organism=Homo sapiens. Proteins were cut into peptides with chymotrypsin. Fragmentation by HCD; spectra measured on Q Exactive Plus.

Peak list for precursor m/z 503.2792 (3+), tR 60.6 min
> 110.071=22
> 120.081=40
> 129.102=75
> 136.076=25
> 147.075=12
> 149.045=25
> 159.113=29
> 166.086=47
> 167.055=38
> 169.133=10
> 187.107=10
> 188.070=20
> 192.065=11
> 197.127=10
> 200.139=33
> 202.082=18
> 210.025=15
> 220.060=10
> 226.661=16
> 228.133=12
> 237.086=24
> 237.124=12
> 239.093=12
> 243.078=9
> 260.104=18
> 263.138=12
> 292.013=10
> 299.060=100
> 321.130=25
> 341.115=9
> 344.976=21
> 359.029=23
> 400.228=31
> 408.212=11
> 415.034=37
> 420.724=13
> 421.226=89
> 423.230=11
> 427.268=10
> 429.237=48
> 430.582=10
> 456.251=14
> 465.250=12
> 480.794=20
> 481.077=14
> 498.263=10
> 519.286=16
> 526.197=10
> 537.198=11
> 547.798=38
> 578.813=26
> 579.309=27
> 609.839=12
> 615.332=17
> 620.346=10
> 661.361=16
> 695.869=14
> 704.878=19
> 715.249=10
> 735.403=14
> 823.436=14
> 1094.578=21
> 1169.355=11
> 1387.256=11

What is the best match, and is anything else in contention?
VSNLGTIARSGSKAF
Confidence in the match: near certain

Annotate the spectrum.
m/z 166.086: y1
m/z 237.124: y2
m/z 823.436: y8
m/z 519.286: y10 2+
m/z 1094.578: y11
m/z 547.798: y11 2+
m/z 661.361: y13 2+
m/z 704.878: y14 2+
m/z 187.107: b2
m/z 695.869: y14-H2O 2+
m/z 159.113: a2
m/z 120.081: Imm-F